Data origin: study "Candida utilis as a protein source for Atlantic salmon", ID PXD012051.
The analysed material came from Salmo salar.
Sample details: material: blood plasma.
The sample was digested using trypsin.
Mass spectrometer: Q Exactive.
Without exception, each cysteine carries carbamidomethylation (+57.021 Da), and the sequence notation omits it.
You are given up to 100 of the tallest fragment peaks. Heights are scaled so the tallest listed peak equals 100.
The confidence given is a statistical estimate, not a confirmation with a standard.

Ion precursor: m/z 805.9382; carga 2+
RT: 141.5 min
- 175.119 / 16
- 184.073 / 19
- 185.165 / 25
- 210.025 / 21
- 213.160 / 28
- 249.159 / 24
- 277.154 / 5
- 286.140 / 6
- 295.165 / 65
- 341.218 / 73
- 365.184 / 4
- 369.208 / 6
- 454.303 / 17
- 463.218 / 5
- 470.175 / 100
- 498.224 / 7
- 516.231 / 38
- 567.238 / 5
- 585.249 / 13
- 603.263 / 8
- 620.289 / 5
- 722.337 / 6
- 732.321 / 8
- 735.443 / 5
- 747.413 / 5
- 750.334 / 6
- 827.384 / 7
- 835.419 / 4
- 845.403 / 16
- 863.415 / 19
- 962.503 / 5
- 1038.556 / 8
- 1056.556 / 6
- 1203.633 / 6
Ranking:
1. LVQLPTTTDSFLYL (prob. 0.90)
Mods: none; Chemical formula: C76H119N15O23; Monoisotopic mass: 1609.8603 Da; Error: +0.9 ppm; Share of listed intensity explained: 47%; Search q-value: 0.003; Order not shown by the fragments: L1-V2, P5-S10, Y13-L14
Peaks accounted for: 185.165 -> a2, 213.160 -> b2, 277.154 -> y2-18, 295.165 -> y2, 341.218 -> b3, 454.303 -> b4, 463.218 -> internal-DSFL, 516.231 -> internal-PTTTD, 603.263 -> internal-PTTTDS, 735.443 -> b7-18, 1056.556 -> b10, 1203.633 -> b11